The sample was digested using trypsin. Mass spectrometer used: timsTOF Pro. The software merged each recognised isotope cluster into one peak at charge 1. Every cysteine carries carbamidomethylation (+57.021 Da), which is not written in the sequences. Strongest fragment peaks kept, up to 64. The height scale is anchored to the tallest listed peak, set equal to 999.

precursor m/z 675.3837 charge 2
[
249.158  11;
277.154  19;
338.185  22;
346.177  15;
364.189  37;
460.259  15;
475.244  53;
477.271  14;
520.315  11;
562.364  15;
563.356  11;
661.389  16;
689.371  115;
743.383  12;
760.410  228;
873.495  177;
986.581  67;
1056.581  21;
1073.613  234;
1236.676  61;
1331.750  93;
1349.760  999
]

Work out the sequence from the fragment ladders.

From precursor m/z 675.3837 and charge 2+, the neutral mass comes to 1348.753 Da.

Reading the y ions from the C-terminus, with water plus a proton (19.018) as the start:
y2 338.185: +319.167 = possibly R + Y
y3 475.244: +137.059 = H
y? 689.371: +214.127 = possibly L/I + T
y? 760.410: +71.039 = A
y? 873.495: +113.085 = L/I
y? 986.581: +113.086 = L/I
y? 1073.613: +87.032 = S
y? 1236.676: +163.063 = Y
How far from the last y ion to MH+? 113.08 = L/I

b series, reading in from the N-terminus, initial value a proton (1.007):
b2 277.154: +276.147 = possibly L/I + Y
b3 364.189: +87.035 = S
b4 477.271: +113.082 = L/I
b6 661.389: +184.118 = possibly A + L/I

Putting the steps together: LYSLLA[214.127]H[319.167]. This is not a full sequence. L = Leu or Ile.

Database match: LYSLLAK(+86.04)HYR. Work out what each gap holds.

Gap 214.127 -> K(+86.04) (214.132)
Gap 319.167 -> YR (319.164)
The peptide's calculated mass is 1348.750 Da.

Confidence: 0.90
Labelled peaks: 249.158 a2, 277.154 b2, 338.185 y2, 346.177 b3-H2O, 364.189 b3, 475.244 y3, 477.271 b4, 661.389 b6, 689.371 y4, 743.383 y5-NH3, 760.410 y5, 873.495 y6, 986.581 y7, 1056.581 y8-NH3, 1073.613 y8, 1236.676 y9, 1349.760 parent